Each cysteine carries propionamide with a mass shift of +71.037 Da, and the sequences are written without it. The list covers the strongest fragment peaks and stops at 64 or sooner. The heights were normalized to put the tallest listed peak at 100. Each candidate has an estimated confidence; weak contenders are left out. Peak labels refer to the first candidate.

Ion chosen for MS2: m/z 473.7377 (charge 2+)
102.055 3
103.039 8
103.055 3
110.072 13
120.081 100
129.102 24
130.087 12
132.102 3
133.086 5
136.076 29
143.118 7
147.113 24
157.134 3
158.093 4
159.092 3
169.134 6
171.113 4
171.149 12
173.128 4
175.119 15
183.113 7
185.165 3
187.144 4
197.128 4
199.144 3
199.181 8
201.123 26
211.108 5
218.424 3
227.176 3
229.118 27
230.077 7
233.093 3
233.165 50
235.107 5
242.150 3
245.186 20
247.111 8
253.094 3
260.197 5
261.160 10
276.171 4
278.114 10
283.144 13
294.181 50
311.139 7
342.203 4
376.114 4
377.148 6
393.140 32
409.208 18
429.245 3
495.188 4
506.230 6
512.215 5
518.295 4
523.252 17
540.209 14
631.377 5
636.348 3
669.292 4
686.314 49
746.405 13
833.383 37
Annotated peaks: 120.081 is imm. F | 233.165 is a2 | 294.181 is y2 | 686.314 is y5 | 833.383 is y6 | 393.140 is internal YND | 136.076 is imm. Y | 147.113 is y1 | 129.102 is y1-H2O | 409.208 is y3 | 523.252 is y4 | 540.209 is internal FYND | 283.144 is internal FY-CO | 130.087 is y1-NH3 | 261.160 is b2 | 278.114 is internal YN | 311.139 is internal FY | 230.077 is internal ND | 506.230 is y4-NH3 | 377.148 is internal NDF | 276.171 is y2-H2O | 669.292 is y5-NH3
Rank 1: IFYNDFK [almost certain]
Elemental formula: C47H63N9O12; Error: +1.3 ppm; Cleavages seen: 6 of 6; Stretches of unproven order: none

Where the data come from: Protease used: trypsin. Spectrometer: Q Exactive.